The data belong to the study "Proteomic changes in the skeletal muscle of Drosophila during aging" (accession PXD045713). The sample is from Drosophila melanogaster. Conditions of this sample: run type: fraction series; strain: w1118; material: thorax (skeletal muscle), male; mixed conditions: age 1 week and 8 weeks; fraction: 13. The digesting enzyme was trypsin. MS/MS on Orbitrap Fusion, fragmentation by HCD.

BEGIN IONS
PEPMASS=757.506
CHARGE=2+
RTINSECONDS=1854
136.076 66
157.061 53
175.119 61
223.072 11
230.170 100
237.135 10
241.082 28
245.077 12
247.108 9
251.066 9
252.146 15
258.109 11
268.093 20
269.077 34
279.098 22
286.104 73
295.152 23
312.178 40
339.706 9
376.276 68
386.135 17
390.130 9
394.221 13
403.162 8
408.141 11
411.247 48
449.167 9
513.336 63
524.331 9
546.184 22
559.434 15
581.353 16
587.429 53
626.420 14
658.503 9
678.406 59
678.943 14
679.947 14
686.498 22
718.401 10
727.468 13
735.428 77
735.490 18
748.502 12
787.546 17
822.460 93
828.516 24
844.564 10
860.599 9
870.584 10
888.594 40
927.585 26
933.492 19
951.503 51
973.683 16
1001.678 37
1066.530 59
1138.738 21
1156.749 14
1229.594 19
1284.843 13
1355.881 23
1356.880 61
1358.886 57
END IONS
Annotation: 376.276 y1 +K(+229.16) | 513.336 y2 +H | 626.420 y3 +I | 727.468 y4 +T | 828.516 y5 +T | 927.585 y6 +V | 587.429 b1 +(+229.16)-K(+229.16) | 686.498 b2 +V | 787.546 b3 +T | 888.594 b4 +T | 1001.678 b5 +I | 1138.738 b6 +H | 870.584 b4-18 | 559.434 a1 | 658.503 a2 | 860.599 a4 | 973.683 a5 | 748.502 precursor-18^2 | 230.170 cleaved tag
Rank 1: (+229.16)-K(+229.16)VTTIHK(+229.16)
Posterior probability: 0.99
Formula: C61[13C]12H127N14[15N]3O16
Monoisotopic mass: 1512.9960 Da
Share of listed intensity explained: 31%
Backbone bonds with an ion: 6 of 6
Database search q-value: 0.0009
Protein match: Isocitrate dehydrogenase (NAD(+)) 3 non-catalytic subunit gamma, isoform A (Idh3g, Q8MT18)
Organism: Drosophila melanogaster
Residues the ladder does not order: none